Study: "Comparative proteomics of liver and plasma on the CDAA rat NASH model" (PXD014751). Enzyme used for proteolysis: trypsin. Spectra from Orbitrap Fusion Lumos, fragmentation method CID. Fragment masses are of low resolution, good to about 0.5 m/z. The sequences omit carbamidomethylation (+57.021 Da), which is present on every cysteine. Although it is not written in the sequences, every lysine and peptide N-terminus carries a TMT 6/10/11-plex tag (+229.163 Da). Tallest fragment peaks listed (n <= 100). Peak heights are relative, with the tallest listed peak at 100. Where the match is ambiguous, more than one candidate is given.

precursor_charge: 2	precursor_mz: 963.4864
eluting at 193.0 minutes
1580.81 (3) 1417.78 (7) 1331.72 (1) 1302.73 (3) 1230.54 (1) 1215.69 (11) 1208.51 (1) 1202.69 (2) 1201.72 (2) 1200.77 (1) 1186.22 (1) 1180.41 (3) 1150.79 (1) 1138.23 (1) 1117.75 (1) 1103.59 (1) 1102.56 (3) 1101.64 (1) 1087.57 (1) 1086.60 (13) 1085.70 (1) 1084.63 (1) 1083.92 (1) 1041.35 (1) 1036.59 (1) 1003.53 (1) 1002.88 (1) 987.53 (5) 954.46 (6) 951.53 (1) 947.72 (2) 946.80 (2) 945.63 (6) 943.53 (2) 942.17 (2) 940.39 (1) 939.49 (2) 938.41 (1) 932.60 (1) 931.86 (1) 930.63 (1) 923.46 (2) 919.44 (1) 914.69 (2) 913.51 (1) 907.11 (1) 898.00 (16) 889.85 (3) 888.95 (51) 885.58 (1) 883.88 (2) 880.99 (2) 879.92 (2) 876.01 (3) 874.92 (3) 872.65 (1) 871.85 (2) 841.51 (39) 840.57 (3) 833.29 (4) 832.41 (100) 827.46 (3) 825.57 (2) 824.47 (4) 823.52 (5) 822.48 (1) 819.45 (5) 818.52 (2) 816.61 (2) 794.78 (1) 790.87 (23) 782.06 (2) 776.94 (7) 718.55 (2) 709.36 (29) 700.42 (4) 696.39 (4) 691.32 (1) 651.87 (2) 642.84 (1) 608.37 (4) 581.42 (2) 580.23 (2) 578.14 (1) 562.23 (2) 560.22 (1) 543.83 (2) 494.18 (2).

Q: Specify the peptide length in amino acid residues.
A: The peptide has 14 residues.

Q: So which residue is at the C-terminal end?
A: L/I = leucine or isoleucine.

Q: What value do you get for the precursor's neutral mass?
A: Result 1924.958 Da; calc: (m/z − 1.00728) × 2.

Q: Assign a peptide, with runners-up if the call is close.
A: HTLDQYVESDYTLL
Confidence: 99%

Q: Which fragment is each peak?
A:
m/z 832.41: b12-H2O++
m/z 888.95: b13-H2O++
m/z 841.51: b12++
m/z 709.36: b10++
m/z 790.87: b11++
m/z 898.00: b13++
m/z 1086.60: b7+
m/z 1215.69: b8+
m/z 1417.78: b10+
m/z 954.46: parent-H2O++
m/z 987.53: b6+
m/z 696.39: b4+
m/z 824.47: b5+
m/z 608.37: b8++
m/z 840.57: y7+
m/z 1580.81: b11+
m/z 1302.73: b9+
m/z 1102.56: y9+
m/z 581.42: b3+
m/z 651.87: b9++
m/z 825.57: b5+ iso1
m/z 1087.57: b7+ iso1
m/z 1103.59: y9+ iso1